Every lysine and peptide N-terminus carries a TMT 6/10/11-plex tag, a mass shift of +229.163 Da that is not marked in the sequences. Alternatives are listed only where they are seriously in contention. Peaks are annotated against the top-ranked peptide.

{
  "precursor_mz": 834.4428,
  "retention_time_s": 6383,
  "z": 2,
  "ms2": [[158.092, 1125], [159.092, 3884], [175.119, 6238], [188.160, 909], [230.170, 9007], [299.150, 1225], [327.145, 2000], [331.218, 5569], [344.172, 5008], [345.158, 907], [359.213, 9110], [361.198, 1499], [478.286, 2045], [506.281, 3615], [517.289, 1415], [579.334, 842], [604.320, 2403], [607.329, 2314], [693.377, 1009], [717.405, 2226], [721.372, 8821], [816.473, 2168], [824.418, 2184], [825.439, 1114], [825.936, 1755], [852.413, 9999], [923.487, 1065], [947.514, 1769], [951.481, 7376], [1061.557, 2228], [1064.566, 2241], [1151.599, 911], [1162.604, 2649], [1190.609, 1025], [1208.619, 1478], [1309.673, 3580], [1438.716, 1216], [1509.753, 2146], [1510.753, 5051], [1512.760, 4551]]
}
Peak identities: 158.092 y1-NH3 | 159.092 immonium W | 175.119 y1 | 230.170 cleaved tag | 331.218 a1 | 344.172 y2-NH3 | 345.158 internal NMV | 359.213 b1 | 361.198 y2 | 478.286 a2 | 506.281 b2 | 517.289 y4 | 579.334 a3 | 604.320 y5 | 607.329 b3 | 693.377 a4 | 717.405 y6 | 721.372 b4 | 816.473 y7 | 824.418 a5 | 825.439 precursor-H2O^2 | 825.936 precursor-NH3^2 | 852.413 b5 | 923.487 a6 | 947.514 y8 | 951.481 b6 | 1061.557 y9 | 1064.566 b7 | 1151.599 b8 | 1162.604 y10 | 1190.609 b9-H2O | 1208.619 b9 | 1309.673 y11
Top hit: EFTNMVISGVWR (firm)
PTMs: only the fixed ones
Elemental formula: C73[13C]4H119N18[15N]O20S
Cleavages seen: 11 of 11
From protein: Glucose-6-phosphate isomerase (Pgi, P52029)
Residues: 136-147
Taxon: Drosophila melanogaster
Neutral mass: 1666.871 Da
Order not fixed by the main ion series: none

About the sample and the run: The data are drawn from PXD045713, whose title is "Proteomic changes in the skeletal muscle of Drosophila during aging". Species sampled: Drosophila melanogaster. Sample conditions: run type: fraction series; strain: w1118; material: thorax (skeletal muscle), male; mixed conditions: age 1 week and 8 weeks; fraction: 8. Cleavage enzyme: trypsin. Fragment spectra were generated by HCD and measured on Orbitrap Fusion.